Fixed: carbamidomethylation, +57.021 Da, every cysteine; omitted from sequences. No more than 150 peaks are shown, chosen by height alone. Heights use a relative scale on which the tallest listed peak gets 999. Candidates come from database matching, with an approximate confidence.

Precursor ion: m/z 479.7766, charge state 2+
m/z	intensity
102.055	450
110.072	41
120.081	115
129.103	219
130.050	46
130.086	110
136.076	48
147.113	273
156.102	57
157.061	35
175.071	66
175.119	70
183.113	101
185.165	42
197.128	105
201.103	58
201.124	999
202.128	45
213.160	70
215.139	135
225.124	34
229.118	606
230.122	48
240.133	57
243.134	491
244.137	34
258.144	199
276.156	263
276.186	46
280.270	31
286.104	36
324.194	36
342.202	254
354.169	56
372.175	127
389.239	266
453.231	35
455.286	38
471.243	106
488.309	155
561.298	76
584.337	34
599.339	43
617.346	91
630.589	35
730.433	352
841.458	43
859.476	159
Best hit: (ac)-ISVLIDEK, good
Intensity explained: 41%
Organism: Cupriavidus necator
Fragment ions: 102.055 (immonium E), 129.103 (y1-H2O), 130.086 (y1-NH3), 147.113 (y1), 156.102 (b1), 215.139 (a2), 225.124 (b2-H2O), 243.134 (b2), 244.137 (b2 M+1), 258.144 (y2-H2O), 276.156 (y2), 324.194 (b3-H2O), 342.202 (b3), 455.286 (b4), 471.243 (internal LIDE), 599.339 (y5-H2O), 617.346 (y5)

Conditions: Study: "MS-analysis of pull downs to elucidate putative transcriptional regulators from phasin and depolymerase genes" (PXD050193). The material is from Cupriavidus necator H16. The sample: strain: Re2058/pCB113 (derived from H16); material: promoter pull-down eluate from crude protein extract; medium: mineral salts medium with canola oil and urea; treatment: promoter DNA pull-down. Protease for the digest: trypsin. These spectra were measured on Q Exactive HF. Charge deconvolution was applied to those fragments whose charge was readable.